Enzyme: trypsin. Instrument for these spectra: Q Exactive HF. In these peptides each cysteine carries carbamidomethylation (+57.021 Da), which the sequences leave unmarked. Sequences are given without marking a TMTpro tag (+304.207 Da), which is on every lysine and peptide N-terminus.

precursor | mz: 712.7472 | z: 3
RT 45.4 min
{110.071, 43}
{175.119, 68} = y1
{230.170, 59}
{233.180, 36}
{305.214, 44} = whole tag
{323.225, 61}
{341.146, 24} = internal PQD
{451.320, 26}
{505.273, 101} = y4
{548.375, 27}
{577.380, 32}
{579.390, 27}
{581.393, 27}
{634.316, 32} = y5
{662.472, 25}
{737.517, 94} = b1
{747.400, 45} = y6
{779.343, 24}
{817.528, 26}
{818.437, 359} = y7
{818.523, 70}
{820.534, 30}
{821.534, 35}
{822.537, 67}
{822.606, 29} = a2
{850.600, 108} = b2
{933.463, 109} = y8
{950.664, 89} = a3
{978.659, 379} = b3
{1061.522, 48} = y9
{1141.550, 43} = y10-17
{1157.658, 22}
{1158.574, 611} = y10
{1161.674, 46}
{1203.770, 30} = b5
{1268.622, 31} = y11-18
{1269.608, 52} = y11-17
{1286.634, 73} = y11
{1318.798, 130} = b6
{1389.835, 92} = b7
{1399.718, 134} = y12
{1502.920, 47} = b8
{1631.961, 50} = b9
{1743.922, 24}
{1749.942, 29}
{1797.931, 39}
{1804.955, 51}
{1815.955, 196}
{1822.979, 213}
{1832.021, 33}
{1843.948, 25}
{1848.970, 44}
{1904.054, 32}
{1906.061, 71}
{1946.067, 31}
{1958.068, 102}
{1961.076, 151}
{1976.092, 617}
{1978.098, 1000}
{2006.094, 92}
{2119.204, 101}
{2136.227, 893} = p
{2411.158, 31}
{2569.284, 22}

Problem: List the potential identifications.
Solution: KLQPQDALETQTR (99%)

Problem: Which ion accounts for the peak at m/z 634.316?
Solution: m/z 634.316 represents y5, namely the last 5 residues (ETQTR), charge 1+.